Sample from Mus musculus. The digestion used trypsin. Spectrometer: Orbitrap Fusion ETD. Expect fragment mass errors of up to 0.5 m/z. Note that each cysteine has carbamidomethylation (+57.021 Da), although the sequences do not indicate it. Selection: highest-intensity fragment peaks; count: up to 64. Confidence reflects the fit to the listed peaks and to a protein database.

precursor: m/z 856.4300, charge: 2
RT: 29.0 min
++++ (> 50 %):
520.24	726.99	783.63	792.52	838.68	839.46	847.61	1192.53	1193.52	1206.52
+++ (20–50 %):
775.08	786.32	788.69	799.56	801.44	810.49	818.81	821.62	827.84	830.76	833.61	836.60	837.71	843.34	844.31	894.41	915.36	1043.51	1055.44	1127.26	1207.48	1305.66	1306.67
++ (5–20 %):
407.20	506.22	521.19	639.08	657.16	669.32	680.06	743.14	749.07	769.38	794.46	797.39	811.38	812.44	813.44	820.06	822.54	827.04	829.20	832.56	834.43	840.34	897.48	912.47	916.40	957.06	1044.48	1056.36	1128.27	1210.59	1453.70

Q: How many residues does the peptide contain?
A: It contains 13 residues.

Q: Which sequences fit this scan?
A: {"MKFVYKEEHPFEK": "99%"}

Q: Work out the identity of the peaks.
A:
mz,ion
407.20,b3
506.22,b4
520.24,y4
521.19,y4 iso1
657.16,y5
669.32,b5
726.99,y11++
769.38,a6 or y6-NH3
783.63,b12++
786.32,y6
797.39,b6
847.61,p-H2O++
915.36,y7
916.40,y7 iso1
1043.51,y8
1044.48,y8 iso1
1055.44,b8
1056.36,b8 iso1
1192.53,b9
1193.52,b9 iso1
1206.52,y9
1207.48,y9 iso1
1305.66,y10
1306.67,y10 iso1